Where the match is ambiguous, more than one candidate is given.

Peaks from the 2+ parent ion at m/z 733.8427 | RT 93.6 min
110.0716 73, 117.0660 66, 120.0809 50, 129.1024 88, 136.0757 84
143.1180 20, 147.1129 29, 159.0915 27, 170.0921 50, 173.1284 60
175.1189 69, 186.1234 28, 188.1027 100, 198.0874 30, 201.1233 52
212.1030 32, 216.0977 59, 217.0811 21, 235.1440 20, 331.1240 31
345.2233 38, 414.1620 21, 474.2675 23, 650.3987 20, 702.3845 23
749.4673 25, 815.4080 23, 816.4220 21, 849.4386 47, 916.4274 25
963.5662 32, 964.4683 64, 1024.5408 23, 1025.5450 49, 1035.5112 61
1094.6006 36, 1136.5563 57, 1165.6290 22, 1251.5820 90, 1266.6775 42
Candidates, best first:
1) (+57.02)-SADTADDFIEGLR, toss-up, 50%
2) anything else, toss-up, 50%
Neutral mass: 1465.671 Da
Annotated peaks: 175.1189 = y1, 345.2233 = y3, 474.2675 = y4, 849.4386 = y7, 964.4683 = y8, 1035.5112 = y9, 1136.5563 = y10, 1251.5820 = y11, 216.0977 = b2, 331.1240 = b3, 198.0874 = b2-H2O, 414.1620 = b4-H2O, 117.0660 = a1, 188.1027 = a2, 217.0811 = DT internal, 120.0809 = imm(F)

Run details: This sample is of Tenebrio molitor origin. Conditions of this sample: material: ovary; time: 1 days post-eclosion. The proteins had been digested by trypsin. Mass spectrometer Q Exactive HF, fragmentation HCD.